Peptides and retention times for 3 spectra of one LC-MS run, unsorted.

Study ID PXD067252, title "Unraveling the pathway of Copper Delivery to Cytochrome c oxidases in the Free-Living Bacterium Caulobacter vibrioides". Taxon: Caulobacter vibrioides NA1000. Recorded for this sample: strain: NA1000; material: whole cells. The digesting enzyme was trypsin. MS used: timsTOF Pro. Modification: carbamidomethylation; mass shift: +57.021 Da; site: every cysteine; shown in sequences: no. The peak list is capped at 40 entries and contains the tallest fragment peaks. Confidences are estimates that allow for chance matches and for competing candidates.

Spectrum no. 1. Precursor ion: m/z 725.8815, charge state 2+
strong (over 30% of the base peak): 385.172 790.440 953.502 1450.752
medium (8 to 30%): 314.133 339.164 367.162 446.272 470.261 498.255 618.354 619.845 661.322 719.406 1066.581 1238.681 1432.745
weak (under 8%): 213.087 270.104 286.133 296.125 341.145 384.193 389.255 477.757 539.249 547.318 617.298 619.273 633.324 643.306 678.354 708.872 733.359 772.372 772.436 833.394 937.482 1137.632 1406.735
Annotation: 213.087 (b2), 296.125 (b3-H2O), 314.133 (b3), 367.162 (b4-H2O), 385.172 (b4), 389.255 (y3), 446.272 (y4), 470.261 (a5), 498.255 (b5), 547.318 (y5), 618.354 (y6), 619.845 (y12^2), 633.324 (a6), 643.306 (b6-H2O), 661.322 (b6), 719.406 (y7), 772.436 (y8-H2O), 790.440 (y8), 833.394 (b8), 953.502 (y9), 1066.581 (y10), 1137.632 (y11), 1238.681 (y12), 1450.752 (prec)
Sequences that fit:
1. PDTAIYATATGNKK, probability 99%
RT: 31.9 min

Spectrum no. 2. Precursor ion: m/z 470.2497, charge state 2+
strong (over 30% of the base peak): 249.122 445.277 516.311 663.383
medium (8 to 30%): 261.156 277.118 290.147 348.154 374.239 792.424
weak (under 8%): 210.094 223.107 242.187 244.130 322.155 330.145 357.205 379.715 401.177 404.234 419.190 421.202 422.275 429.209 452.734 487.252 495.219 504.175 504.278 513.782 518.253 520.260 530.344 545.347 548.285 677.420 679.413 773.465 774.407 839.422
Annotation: 244.130 (y2-NH3), 249.122 (a2), 261.156 (y2), 277.118 (b2), 290.147 (FAA internal), 330.145 (EFA-H2O internal), 348.154 (EFA internal), 374.239 (y3), 419.190 (EFAA internal), 445.277 (y4), 495.219 (b4), 516.311 (y5), 663.383 (y6), 774.407 (y7-H2O), 792.424 (y7)
Sequences that fit:
1. FEFAALNK, probability 99%
RT: 38.3 min

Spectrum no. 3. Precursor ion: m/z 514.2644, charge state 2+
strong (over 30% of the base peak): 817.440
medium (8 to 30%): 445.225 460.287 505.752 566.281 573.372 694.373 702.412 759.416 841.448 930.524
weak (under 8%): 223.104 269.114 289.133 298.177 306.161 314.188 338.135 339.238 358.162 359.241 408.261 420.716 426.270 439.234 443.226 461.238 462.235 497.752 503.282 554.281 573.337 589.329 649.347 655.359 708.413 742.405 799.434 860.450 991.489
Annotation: 269.114 (y2), 298.177 (PIS internal), 306.161 (a2), 338.135 (y3-H2O), 339.238 (KPI internal), 426.270 (KPIS internal), 445.225 (b3-NH3), 461.238 (PISY internal), 505.752 (prec-NH3^2), 566.281 (y5), 655.359 (b5-NH3), 694.373 (y6), 742.405 (b6-NH3), 759.416 (b6), 841.448 (y7)
Sequences that fit:
1. WFKPISYS, probability 99%
RT: 34.9 min